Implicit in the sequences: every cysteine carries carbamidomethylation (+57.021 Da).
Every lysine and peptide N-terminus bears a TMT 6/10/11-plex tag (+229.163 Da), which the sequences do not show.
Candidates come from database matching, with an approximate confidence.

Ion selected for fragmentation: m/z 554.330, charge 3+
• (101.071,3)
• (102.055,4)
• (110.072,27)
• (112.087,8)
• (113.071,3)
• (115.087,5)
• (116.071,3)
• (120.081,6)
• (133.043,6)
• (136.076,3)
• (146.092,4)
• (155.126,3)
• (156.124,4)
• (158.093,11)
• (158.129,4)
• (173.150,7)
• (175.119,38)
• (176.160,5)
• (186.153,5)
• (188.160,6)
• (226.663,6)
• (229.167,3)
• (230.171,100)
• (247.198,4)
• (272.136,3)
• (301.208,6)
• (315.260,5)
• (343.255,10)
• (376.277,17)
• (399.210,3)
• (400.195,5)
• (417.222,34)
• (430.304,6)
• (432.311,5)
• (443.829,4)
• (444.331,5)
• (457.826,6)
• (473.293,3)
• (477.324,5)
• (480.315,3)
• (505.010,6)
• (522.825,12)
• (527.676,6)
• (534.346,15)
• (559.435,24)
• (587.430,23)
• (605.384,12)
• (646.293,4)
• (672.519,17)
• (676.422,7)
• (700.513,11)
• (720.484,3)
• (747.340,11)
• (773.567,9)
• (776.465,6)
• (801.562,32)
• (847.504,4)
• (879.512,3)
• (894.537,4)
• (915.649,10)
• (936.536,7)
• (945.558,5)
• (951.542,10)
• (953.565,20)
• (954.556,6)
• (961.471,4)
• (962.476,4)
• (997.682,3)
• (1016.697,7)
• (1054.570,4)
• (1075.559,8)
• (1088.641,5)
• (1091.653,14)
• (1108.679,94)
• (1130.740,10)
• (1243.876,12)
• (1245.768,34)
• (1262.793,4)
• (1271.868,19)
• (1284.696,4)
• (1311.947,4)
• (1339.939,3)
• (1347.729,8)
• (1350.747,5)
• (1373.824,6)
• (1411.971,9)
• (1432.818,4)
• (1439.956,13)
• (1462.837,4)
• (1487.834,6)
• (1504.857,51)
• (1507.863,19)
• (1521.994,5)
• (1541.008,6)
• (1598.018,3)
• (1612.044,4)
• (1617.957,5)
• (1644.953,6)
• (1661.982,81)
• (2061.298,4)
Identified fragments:
175.119: y1
417.222: y3
646.293: y5
747.340: y6
961.471: y8
587.430: b1
700.513: b2
801.562: b3
457.826: b4++
158.093: y1-NH3
272.136: y2-NH3
399.210: y3-H2O
400.195: y3-NH3
997.682: b5-H2O
559.435: a1
672.519: a2
773.567: a3
101.071: imm Q
112.087: imm R-NH3
230.171: cleaved tag
962.476: y8 13C
Top candidate: KITITNDQNR
Certainty: 0.99
Modified residues: only the fixed ones | Molecular formula: C65[13C]8H127N19[15N]2O22 | Monoisotopic mass: 1659.9674 Da | Intensity explained: 31% | Cleavages seen: 7 of 9 | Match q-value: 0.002 | Protein's organism: Homo sapiens | Observed mass: 1659.968 Da | Residues the ladder does not order: N6-D7, Q8-N9

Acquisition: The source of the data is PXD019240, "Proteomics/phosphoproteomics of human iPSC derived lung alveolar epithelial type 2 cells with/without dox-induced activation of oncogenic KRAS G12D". The sample was obtained from Homo sapiens. Sample conditions: strain: iPSC line with NKX2-1 GFP and SFTPC tdTomato reporters; material: iPSC-derived alveolar epithelial type 2 cells; genotype: doxycycline-inducible KRAS G12D in AAVS1; extract: whole proteome; tmt mix: doxycycline vs vehicle. enzyme=trypsin. MS instrument: Q Exactive HF-X. Peaks come from MaxQuant's processed lists, in which most multiply charged fragments are given as 1+.